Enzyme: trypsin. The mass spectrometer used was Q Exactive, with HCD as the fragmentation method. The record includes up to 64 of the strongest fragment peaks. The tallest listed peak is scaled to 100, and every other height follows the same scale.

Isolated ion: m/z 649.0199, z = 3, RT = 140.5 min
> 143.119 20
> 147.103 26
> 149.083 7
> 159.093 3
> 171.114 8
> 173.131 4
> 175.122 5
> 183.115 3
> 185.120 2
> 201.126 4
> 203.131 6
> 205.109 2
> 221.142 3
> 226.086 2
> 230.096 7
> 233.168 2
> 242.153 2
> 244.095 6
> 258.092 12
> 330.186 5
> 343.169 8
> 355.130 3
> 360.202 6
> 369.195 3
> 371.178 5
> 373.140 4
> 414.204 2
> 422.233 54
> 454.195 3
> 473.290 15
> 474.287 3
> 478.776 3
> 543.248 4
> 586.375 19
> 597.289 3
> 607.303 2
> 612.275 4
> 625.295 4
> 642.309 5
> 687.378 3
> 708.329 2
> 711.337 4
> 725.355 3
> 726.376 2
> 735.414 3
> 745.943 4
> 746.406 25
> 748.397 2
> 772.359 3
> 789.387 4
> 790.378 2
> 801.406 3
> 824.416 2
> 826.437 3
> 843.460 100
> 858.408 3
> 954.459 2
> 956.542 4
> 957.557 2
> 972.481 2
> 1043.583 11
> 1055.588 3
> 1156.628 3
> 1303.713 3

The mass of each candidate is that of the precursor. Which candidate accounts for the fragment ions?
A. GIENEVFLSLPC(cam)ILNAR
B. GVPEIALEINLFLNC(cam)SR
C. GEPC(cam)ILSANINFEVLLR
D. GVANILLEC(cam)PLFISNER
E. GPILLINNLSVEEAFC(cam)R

(A)

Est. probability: 99%
Peak identities: y1 = 175.122 | y3 = 360.202 | y4 = 473.290 | y5 = 586.375 | y6 = 746.406 | y7 = 843.460 | y7 2+ = 422.233 | y8 = 956.542 | y8 2+ = 478.776 | y9 = 1043.583 | y11 = 1303.713 | b2 = 171.114 | b4 = 414.204 | b5 = 543.248 | b6 = 642.309 | b7 = 789.387 | y7-NH3 = 826.437 | b6-NH3 = 625.295 | b7-NH3 = 772.359 | b9-NH3 = 972.481 | a2 = 143.119 | internal LS-CO = 173.131 | internal LS-H2O = 183.115 | internal LS = 201.126 | internal EN-H2O = 226.086 | internal PC(cam)-CO = 230.096 | internal EN = 244.095 | internal PC(cam) = 258.092 | internal ENE-H2O = 355.130 | internal LPC(cam) = 371.178 | internal ENE = 373.140